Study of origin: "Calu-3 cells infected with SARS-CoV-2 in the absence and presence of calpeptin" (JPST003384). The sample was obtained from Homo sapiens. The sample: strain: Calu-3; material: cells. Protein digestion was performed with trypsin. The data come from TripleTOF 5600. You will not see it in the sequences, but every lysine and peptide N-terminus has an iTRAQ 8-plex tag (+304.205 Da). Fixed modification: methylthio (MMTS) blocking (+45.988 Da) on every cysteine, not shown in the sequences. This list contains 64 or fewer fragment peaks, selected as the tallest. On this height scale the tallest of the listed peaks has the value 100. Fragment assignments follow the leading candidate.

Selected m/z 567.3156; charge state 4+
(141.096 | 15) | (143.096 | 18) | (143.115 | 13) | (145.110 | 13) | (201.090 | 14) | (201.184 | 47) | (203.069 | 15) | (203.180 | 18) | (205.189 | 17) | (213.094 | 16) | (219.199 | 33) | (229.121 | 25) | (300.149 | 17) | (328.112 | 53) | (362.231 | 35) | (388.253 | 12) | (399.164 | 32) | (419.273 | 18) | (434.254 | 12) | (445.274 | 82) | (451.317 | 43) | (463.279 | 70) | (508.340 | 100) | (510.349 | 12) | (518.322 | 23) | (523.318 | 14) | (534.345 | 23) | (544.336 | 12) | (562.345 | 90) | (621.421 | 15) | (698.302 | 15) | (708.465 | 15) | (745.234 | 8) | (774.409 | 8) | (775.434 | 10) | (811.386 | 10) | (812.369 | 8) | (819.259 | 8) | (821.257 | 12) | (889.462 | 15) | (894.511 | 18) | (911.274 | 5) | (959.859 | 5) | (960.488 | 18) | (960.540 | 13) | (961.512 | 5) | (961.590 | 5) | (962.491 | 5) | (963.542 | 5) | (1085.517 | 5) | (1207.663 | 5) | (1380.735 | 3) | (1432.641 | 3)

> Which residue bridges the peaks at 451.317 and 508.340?
The peaks are 57.023 apart, matching glycine (G) with residue mass 57.021.

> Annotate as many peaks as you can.
451.317 y1, 508.340 y2, 621.421 y3, 708.465 y4, 894.511 y6, 1207.663 y9, 362.231 b1, 463.279 b2, 562.345 b3, 889.462 b6, 960.488 b7, 445.274 b2-H2O, 544.336 b3-H2O, 534.345 a3, 328.112 int PDD

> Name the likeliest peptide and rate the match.
GTVPDDAVEALADSLGK
Assignment confidence: secure, 99%

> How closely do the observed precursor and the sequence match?
m/z calculated: 567.3151. Resulting error: +0.9 ppm.

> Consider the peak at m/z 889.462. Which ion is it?
Peak m/z 889.462 -> b6: the first 6 residues (GTVPDD), charge 1+.

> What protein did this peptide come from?
Calpastatin (CAST, P20810), residues 427 to 443.

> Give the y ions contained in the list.
y1, y2, y3, y4, y6 and y9.